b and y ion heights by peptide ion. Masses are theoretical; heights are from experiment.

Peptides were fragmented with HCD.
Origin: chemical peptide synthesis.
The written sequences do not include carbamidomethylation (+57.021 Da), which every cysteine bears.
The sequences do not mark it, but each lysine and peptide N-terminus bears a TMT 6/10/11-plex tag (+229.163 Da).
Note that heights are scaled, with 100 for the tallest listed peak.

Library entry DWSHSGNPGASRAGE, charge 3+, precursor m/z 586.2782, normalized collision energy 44
1. 148.060/10 "y1"
2. 205.082/4 "y2"
3. 276.119/2 "y3"
4. 345.197/82 "b1"
5. 372.685/7 "y8^2"
6. 378.187/14 "b4^2"
7. 421.703/14 "b5^2"
8. 432.220/6 "y4"
9. 450.214/7 "b6^2"
10. 507.236/8 "b7^2"
11. 519.252/12 "y5"
12. 531.276/48 "b2"
13. 618.308/100 "b3"
14. 647.311/49 "y7"
15. 744.363/68 "y8"
16. 755.367/5 "b4"
17. 858.406/5 "y9"
18. 915.428/13 "y10"
19. 1002.460/13 "y11"
20. 1013.464/2 "b7"

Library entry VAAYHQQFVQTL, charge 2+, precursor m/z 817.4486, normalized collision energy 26
1. 132.102/2 "y1"
2. 233.150/2 "y2"
3. 329.239/3 "b1"
4. 361.208/9 "y3"
5. 400.276/2 "b2"
6. 450.250/12 "b6^2"
7. 460.277/2 "y4"
8. 471.313/4 "b3"
9. 514.280/44 "b7^2"
10. 587.814/94 "b8^2"
11. 607.345/2 "y5"
12. 634.376/8 "b4"
13. 637.348/98 "b9^2"
14. 701.377/100 "b10^2"
15. 735.404/3 "y6"
16. 751.901/36 "b11^2"
17. 771.435/15 "b5"
18. 863.462/2 "y7"
19. 899.494/10 "b6"
20. 1000.521/2 "y8"
21. 1027.552/8 "b7"
22. 1174.621/6 "b8"
23. 1273.689/9 "b9"

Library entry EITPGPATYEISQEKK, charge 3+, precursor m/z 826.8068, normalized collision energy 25
1. 359.213/24 "b1"
2. 367.270/23 "y2^2"
3. 376.276/18 "y1"
4. 431.792/3 "y3^2"
5. 472.297/23 "b2"
6. 495.821/3 "y4^2"
7. 539.337/16 "y5^2"
8. 573.345/60 "b3"
9. 595.879/20 "y6^2"
10. 727.419/4 "b5"
11. 733.534/7 "y2"
12. 741.932/8 "y8^2"
13. 792.456/7 "y9^2"
14. 862.576/8 "y3"
15. 876.501/9 "y11^2"
16. 895.509/6 "b7"
17. 905.012/8 "y12^2"
18. 953.538/100 "y13^2"
19. 990.635/5 "y4"
20. 996.556/6 "b8"
21. 1004.062/40 "y14^2"
22. 1052.072/13 "b15^2"
23. 1060.604/22 "y15^2"
24. 1077.667/19 "y5"
25. 1190.751/4 "y6"
26. 1288.662/13 "b10"
27. 1401.746/4 "b11"

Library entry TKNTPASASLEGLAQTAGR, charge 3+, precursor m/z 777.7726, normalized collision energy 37
1. 175.119/41 "y1"
2. 232.140/7 "y2"
3. 303.178/11 "y3"
4. 331.218/15 "b1"
5. 344.742/11 "b2^2"
6. 401.763/41 "b3^2"
7. 404.225/15 "y4"
8. 452.287/100 "b4^2"
9. 500.813/4 "b5^2"
10. 532.284/15 "y5"
11. 536.332/59 "b6^2"
12. 579.848/89 "b7^2"
13. 603.321/37 "y6"
14. 615.366/70 "b8^2"
15. 658.882/85 "b9^2"
16. 715.424/26 "b10^2"
17. 716.405/22 "y7"
18. 773.426/89 "y8"
19. 779.946/33 "b11^2"
20. 802.519/15 "b3"
21. 808.456/52 "b12^2"
22. 864.998/15 "b13^2"
23. 900.517/11 "b14^2"
24. 902.469/63 "y9"
25. 1015.553/30 "y10"
26. 1079.099/15 "b18^2"
27. 1102.585/52 "y11"
28. 1173.622/26 "y12"
29. 1260.654/33 "y13"
30. 1331.691/11 "y14"
31. 1428.744/41 "y15"
32. 1529.792/4 "y16"

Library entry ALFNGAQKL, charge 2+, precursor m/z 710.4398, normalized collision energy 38
1. 301.207/100 "b1"
2. 414.291/83 "b2"
3. 489.360/36 "y2"
4. 561.360/41 "b3"
5. 617.418/26 "y3"
6. 644.893/27 "b8^2"
7. 675.403/27 "b4"
8. 688.456/15 "y4"
9. 732.424/20 "b5"
10. 745.477/36 "y5"
11. 803.461/25 "b6"
12. 859.520/41 "y6"
13. 931.520/22 "b7"
14. 1006.588/42 "y7"
15. 1119.672/30 "y8"

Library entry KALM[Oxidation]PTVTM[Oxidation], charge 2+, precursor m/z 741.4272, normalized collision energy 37
1. 166.053/52 "y1"
2. 267.101/83 "y2"
3. 366.169/6 "y3"
4. 459.796/98 "b4^2"
5. 508.322/11 "b5^2"
6. 558.846/91 "b6^2"
7. 564.270/17 "y5"
8. 587.428/53 "b1"
9. 608.380/20 "b7^2"
10. 658.465/58 "b2"
11. 658.904/6 "b8^2"
12. 771.549/100 "b3"
13. 918.585/38 "b4"
14. 1116.685/11 "b6"
15. 1215.754/5 "b7"

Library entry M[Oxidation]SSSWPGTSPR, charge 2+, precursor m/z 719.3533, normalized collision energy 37
1. 175.119/61 "y1"
2. 272.172/50 "y2"
3. 359.204/28 "y3"
4. 377.206/16 "b1"
5. 460.251/6 "y4"
6. 464.238/4 "b2"
7. 517.273/14 "y5"
8. 551.270/6 "b3"
9. 614.326/94 "y6"
10. 638.302/21 "b4"
11. 800.405/33 "y7"
12. 824.381/33 "b5"
13. 887.437/37 "y8"
14. 974.469/94 "y9"
15. 978.455/4 "b7"
16. 1061.501/100 "y10"
17. 1079.503/6 "b8"